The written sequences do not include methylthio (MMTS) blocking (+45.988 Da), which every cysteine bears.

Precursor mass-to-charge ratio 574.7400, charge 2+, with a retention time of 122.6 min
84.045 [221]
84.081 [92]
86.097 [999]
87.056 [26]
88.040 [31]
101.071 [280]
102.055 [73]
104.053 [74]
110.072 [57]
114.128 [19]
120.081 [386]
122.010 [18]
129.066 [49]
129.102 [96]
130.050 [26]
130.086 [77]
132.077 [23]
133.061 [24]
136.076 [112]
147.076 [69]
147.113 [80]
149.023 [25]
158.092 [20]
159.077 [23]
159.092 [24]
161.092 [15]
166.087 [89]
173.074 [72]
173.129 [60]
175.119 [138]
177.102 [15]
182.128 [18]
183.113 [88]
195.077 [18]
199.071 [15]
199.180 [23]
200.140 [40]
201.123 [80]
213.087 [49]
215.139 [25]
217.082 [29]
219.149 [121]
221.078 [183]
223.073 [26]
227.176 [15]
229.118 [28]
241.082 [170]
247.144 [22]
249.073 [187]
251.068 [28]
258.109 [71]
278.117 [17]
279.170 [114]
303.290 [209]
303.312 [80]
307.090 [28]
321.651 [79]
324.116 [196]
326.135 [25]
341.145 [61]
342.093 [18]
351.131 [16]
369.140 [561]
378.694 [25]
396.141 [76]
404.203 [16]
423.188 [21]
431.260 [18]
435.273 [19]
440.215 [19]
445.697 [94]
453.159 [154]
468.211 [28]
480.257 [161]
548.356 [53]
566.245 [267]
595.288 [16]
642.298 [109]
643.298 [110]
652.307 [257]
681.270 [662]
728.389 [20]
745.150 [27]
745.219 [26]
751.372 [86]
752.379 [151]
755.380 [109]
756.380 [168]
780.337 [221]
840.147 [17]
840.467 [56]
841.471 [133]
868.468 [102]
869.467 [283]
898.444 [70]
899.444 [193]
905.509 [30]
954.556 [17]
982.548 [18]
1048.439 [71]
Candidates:
  (-17.03)-QEQVDLECR: confident, 99%
Mods: cyclisation to pyroglutamate on the N-terminus; Formula: C45H73N13O18S2; Calculated monoisotopic mass: 1147.4638 Da; Cleavages seen: 7 of 8; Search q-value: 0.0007; Source protein: Nuclear receptor corepressor 1 (Ncor1, Q60974); Protein positions: 992-1000; Observed mass: 1147.465 Da; Order not shown by the fragments: Q1-E2
Marked peaks: y1 175.119, y2 324.116, y3 453.159, y4 566.245, y5 681.270, y6 780.337, b2 241.082, b3 369.140, b4 468.211, y1-NH3 158.092, y2-NH3 307.090, y7-H2O++ 445.697, b2-H2O 223.073, b3-H2O 351.131, a1 84.045, a2 213.087, a3 341.145, a4 440.215, immonium L/I 86.097, immonium D 88.040, immonium Q 101.071, immonium E 102.055

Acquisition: Organism(s): Mus musculus. Conditions of this sample: strain: TSGFP trophoblast stem cell line; material: trophoblast stem cells; genotype: Tbl1x-3xFlag overexpression; treatment: PD0325901; dose: 3 µM; extract: anti-FLAG co-immunoprecipitation of nuclear extract, on-bead digest; method: Q Exactive HF. For digestion, trypsin was used. For these spectra the fragmentation method was HCD.